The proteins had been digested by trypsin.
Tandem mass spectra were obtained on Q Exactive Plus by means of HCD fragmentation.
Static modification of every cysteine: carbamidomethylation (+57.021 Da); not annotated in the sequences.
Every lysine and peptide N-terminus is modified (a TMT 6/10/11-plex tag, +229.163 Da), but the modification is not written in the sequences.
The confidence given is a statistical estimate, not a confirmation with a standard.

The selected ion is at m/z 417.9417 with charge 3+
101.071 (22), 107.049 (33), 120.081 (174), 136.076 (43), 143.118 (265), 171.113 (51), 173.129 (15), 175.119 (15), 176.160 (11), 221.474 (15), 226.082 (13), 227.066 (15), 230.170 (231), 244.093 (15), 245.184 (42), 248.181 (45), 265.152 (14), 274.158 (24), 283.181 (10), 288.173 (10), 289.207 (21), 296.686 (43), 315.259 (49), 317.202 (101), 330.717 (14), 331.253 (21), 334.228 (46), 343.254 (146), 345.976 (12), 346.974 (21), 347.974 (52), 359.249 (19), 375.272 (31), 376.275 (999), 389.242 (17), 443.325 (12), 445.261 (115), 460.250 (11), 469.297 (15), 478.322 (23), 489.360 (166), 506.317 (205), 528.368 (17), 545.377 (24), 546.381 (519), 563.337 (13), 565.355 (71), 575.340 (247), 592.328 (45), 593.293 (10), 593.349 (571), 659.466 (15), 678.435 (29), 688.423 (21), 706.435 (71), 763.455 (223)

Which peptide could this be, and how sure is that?
LYSLGLK
How sure: 98%
Close rivals: -

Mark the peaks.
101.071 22 unassigned
107.049 33 unassigned
120.081 174 unassigned
136.076 43 immonium Y
143.118 265 LG-CO internal
171.113 51 LG internal
173.129 15 unassigned
175.119 15 unassigned
176.160 11 unassigned
221.474 15 unassigned
226.082 13 unassigned
227.066 15 unassigned
230.170 231 cleaved tag
244.093 15 unassigned
245.184 42 y2++
248.181 45 unassigned
265.152 14 unassigned
274.158 24 unassigned
283.181 10 unassigned
288.173 10 unassigned
289.207 21 unassigned
296.686 43 unassigned
315.259 49 a1+
317.202 101 unassigned
330.717 14 unassigned
331.253 21 unassigned
334.228 46 unassigned
343.254 146 b1+
345.976 12 unassigned
346.974 21 unassigned
347.974 52 unassigned
359.249 19 y1-NH3+
375.272 31 unassigned
376.275 999 y1+
389.242 17 unassigned
443.325 12 unassigned
445.261 115 unassigned
460.250 11 unassigned
469.297 15 unassigned
478.322 23 a2+
489.360 166 y2+
506.317 205 b2+
528.368 17 y3-H2O+
545.377 24 unassigned
546.381 519 y3+
563.337 13 unassigned
565.355 71 a3+
575.340 247 b3-H2O+
592.328 45 unassigned
593.293 10 unassigned
593.349 571 b3+
659.466 15 y4+
678.435 29 a4+
688.423 21 b4-H2O+
706.435 71 b4+
763.455 223 b5+

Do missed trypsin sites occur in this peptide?
Count: 0.

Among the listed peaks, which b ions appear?
b1, b2, b3, b4 and b5.